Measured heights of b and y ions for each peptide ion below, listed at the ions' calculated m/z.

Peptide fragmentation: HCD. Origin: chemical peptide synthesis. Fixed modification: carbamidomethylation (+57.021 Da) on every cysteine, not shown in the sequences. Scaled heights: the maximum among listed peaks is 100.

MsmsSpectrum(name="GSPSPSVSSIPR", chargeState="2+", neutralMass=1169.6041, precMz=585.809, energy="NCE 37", ms2=[(145.061, 3, "b2"), (175.119, 3, "y1"), (242.114, 2, "b3"), (272.172, 14, "y2"), (329.146, 3, "b4"), (385.256, 4, "y3"), (421.740, 35, "y8++"), (465.256, 3, "y9++"), (472.288, 10, "y4"), (513.783, 2, "y10++"), (559.320, 44, "y5"), (658.388, 25, "y6"), (745.420, 42, "y7"), (842.473, 100, "y8"), (929.505, 29, "y9"), (1026.558, 9, "y10")])

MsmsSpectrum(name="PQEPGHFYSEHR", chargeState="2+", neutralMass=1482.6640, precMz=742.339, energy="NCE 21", ms2=[(175.119, 8, "y1"), (226.119, 16, "b2"), (312.178, 28, "y2"), (355.161, 71, "b3"), (565.262, 12, "y9++"), (629.784, 28, "y10++"), (1129.517, 100, "y9"), (1172.501, 17, "b10"), (1258.560, 16, "y10")])

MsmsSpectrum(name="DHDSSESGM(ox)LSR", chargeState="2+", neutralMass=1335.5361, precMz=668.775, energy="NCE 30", ms2=[(175.119, 6, "y1"), (253.093, 100, "b2"), (262.151, 4, "y2"), (368.120, 39, "b3"), (375.235, 5, "y3"), (455.152, 11, "b4"), (542.184, 4, "b5"), (611.262, 22, "y11++"), (666.324, 14, "y6"), (671.227, 5, "b6"), (758.259, 2, "b7"), (795.367, 8, "y7"), (882.399, 13, "y8"), (969.431, 25, "y9"), (1075.400, 2, "b10"), (1084.458, 36, "y10")])

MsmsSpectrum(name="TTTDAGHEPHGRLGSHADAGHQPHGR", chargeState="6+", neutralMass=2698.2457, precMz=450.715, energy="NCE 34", ms2=[(203.103, 11, "b2"), (232.140, 11, "y2"), (233.630, 19, "y4++"), (349.169, 3, "y10+++"), (366.188, 9, "y6++"), (369.199, 15, "y3"), (394.699, 4, "y7++"), (430.218, 12, "y8++"), (466.252, 100, "y4"), (487.731, 7, "y9++"), (523.250, 8, "y10++"), (551.609, 3, "y16+++"), (594.311, 15, "y5"), (597.295, 7, "y17+++"), (629.646, 21, "y18+++"), (635.295, 4, "y12++"), (672.660, 3, "y19+++"), (718.346, 2, "y20+++"), (788.391, 3, "y7")])

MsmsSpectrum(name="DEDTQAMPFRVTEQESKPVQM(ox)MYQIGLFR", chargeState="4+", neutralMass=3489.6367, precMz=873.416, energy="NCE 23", ms2=[(175.119, 4, "y1"), (245.077, 21, "b2"), (322.187, 2, "y2"), (360.104, 17, "b3"), (461.151, 17, "b4"), (492.293, 14, "y4"), (589.210, 8, "b5"), (596.259, 3, "b10++"), (605.377, 10, "y5"), (660.247, 19, "b6"), (733.436, 10, "y6"), (749.881, 8, "y12++"), (791.288, 10, "b7"), (813.928, 2, "y13++"), (819.419, 3, "y20+++"), (822.042, 3, "b21+++"), (857.444, 15, "y14++"), (865.722, 2, "b22+++"), (896.499, 8, "y7"), (900.793, 100, "y22+++"), (921.966, 4, "y15++"), (944.473, 48, "y23+++"), (968.152, 61, "y24+++"), (985.995, 9, "y16++"), (1010.838, 29, "y25+++"), (1027.539, 3, "y8"), (1044.521, 10, "y26+++"), (1050.516, 8, "y17++"), (1082.863, 16, "y27+++"), (1101.040, 5, "y18++"), (1159.042, 2, "b20++"), (1174.575, 2, "y9"), (1232.560, 2, "b21++"), (1298.080, 3, "b22++"), (1498.755, 7, "y12")])

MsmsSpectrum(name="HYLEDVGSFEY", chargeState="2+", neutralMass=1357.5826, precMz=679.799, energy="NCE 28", ms2=[(182.081, 79, "y1"), (301.130, 17, "b2"), (311.124, 18, "y2"), (329.645, 1, "b5++"), (379.179, 10, "b6++"), (407.690, 7, "b7++"), (414.214, 6, "b3"), (451.206, 8, "b8++"), (458.192, 9, "y3"), (524.740, 2, "b9++"), (543.256, 15, "b4"), (602.246, 3, "y5"), (658.283, 42, "b5"), (701.314, 2, "y6"), (757.352, 55, "b6"), (814.373, 39, "b7"), (901.405, 100, "b8"), (1048.473, 54, "b9"), (1177.516, 58, "b10")])

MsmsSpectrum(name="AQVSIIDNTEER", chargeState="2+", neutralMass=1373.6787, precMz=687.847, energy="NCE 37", ms2=[(175.119, 14, "y1"), (200.103, 100, "b2"), (299.171, 12, "b3"), (304.162, 14, "y2"), (386.203, 5, "b4"), (433.204, 3, "y3"), (438.707, 1, "y7++"), (499.287, 1, "b5"), (534.252, 4, "y4"), (648.295, 41, "y5"), (763.322, 29, "y6"), (876.406, 50, "y7"), (989.490, 18, "y8"), (1076.522, 57, "y9"), (1175.590, 32, "y10")])

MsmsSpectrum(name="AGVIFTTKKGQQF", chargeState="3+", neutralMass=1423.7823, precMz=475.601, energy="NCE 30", ms2=[(129.066, 20, "b2"), (166.086, 53, "y1"), (228.134, 19, "b3"), (294.145, 8, "y2"), (418.735, 5, "y7++"), (469.259, 26, "y8++"), (542.793, 91, "y9++"), (599.335, 86, "y10++"), (607.320, 14, "y5"), (648.869, 35, "y11++"), (677.380, 100, "y12++"), (735.415, 11, "y6"), (836.462, 18, "y7"), (937.510, 36, "y8"), (1084.579, 22, "y9")])

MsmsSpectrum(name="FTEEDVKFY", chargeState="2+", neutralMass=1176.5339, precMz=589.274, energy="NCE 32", ms2=[(182.081, 42, "y1"), (249.123, 63, "b2"), (329.150, 50, "y2"), (378.166, 6, "b3"), (425.203, 1, "b7++"), (457.245, 100, "y3"), (465.216, 1, "y7++"), (507.209, 5, "b4"), (515.740, 4, "y8++"), (556.313, 27, "y4"), (622.235, 14, "b5"), (671.340, 18, "y5"), (721.304, 6, "b6"), (800.383, 25, "y6"), (849.399, 18, "b7"), (929.425, 30, "y7"), (996.467, 4, "b8"), (1030.473, 20, "y8")])

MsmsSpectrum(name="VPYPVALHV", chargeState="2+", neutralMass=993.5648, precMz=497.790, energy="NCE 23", ms2=[(118.086, 16, "y1"), (197.128, 26, "b2"), (255.145, 9, "y2"), (318.197, 10, "y6++"), (360.192, 22, "b3"), (399.729, 28, "y7++"), (439.250, 22, "b8++"), (448.255, 100, "y8++"), (635.388, 79, "y6"), (740.434, 7, "b7"), (798.451, 40, "y7"), (895.504, 15, "y8")])

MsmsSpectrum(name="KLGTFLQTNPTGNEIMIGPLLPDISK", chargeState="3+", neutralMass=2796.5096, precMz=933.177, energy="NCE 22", ms2=[(147.113, 1, "y1"), (234.145, 7, "y2"), (242.186, 1, "b2"), (299.208, 1, "b3"), (347.229, 1, "y3"), (400.255, 1, "b4"), (441.768, 14, "y8++"), (462.256, 1, "y4"), (470.279, 3, "y9++"), (526.821, 6, "y10++"), (547.324, 4, "b5"), (550.809, 1, "b10++"), (559.309, 41, "y5"), (592.341, 5, "y11++"), (601.332, 1, "b11++"), (629.843, 1, "b12++"), (648.883, 3, "y12++"), (660.408, 6, "b6"), (672.393, 7, "y6"), (686.865, 3, "b13++"), (751.386, 38, "b14++"), (788.466, 5, "b7"), (798.937, 9, "y15++"), (807.928, 32, "b15++"), (873.448, 28, "b16++"), (882.529, 61, "y8"), (889.514, 4, "b8"), (897.987, 8, "y17++"), (929.990, 27, "b17++"), (939.551, 100, "y9"), (955.009, 1, "y18++"), (958.501, 20, "b18++"), (1003.557, 11, "b9"), (1007.027, 1, "b19++"), (1052.635, 29, "y10"), (1063.569, 4, "b20++"), (1120.111, 7, "b21++"), (1183.676, 27, "y11"), (1201.658, 3, "b11"), (1258.679, 1, "b12"), (1282.693, 1, "b24++"), (1296.760, 7, "y12"), (1372.722, 1, "b13"), (1425.802, 1, "y13"), (1501.765, 3, "b14"), (1596.867, 1, "y15"), (1614.849, 3, "b15"), (1745.889, 2, "b16"), (1858.973, 1, "b17"), (1915.995, 1, "b18")])

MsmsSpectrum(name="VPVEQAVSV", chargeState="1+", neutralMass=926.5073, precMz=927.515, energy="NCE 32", ms2=[(118.086, 1, "y1"), (197.128, 29, "b2"), (205.118, 4, "y2"), (296.197, 10, "b3"), (304.187, 2, "y3"), (375.224, 1, "y4"), (425.239, 26, "b4"), (503.282, 3, "y5"), (553.298, 35, "b5"), (624.335, 100, "b6"), (632.325, 1, "y6"), (723.404, 23, "b7"), (810.436, 6, "b8"), (828.446, 5, "y8")])